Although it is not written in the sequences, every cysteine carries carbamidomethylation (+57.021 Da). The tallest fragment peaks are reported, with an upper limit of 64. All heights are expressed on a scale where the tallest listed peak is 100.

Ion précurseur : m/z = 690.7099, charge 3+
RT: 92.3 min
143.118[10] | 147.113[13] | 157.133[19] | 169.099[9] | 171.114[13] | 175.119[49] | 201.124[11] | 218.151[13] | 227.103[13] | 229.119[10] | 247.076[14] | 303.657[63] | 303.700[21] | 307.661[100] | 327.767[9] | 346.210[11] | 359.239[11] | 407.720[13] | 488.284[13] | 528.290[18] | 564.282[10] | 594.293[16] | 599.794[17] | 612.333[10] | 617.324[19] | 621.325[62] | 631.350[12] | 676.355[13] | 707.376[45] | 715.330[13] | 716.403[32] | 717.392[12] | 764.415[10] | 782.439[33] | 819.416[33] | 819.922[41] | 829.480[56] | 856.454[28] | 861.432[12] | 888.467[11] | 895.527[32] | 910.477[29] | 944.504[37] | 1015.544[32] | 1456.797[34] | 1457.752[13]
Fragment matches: 175.119 is y1; 201.124 is int IS; 229.119 is int DI; 307.661 is b4(2+); 359.239 is y3; 407.720 is b6(2+); 488.284 is y4; 528.290 is b8(2+); 617.324 is y5; 621.325 is b10(2+); 716.403 is y6; 829.480 is y7; 856.454 is b14(2+); 944.504 is y8; 1015.544 is y9; 1456.797 is y13
Peptide: RRWDISIQADLVEEIAR
Conf.: very high, 99%
Modifications: none
Formula: C90H148N28O28
Calculated monoisotopic mass: 2069.1018 Da
Precursor error: +2.9 ppm
Source protein: Phenylalanine--tRNA ligase beta subunit (pheT, Q8CWX2)
Protein positions: 456-472
Organism: Streptococcus mutans
Precursor neutral mass: 2069.108 Da

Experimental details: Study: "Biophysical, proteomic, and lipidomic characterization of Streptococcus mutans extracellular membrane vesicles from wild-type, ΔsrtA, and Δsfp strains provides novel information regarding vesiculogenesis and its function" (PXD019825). Material from Streptococcus mutans serotype C was analysed. Sample conditions: material: cytoplasmic membrane; medium: Terleckyj defined medium; genotype: wild type. Peptides were produced with trypsin as the protease. The data come from Q Exactive HF.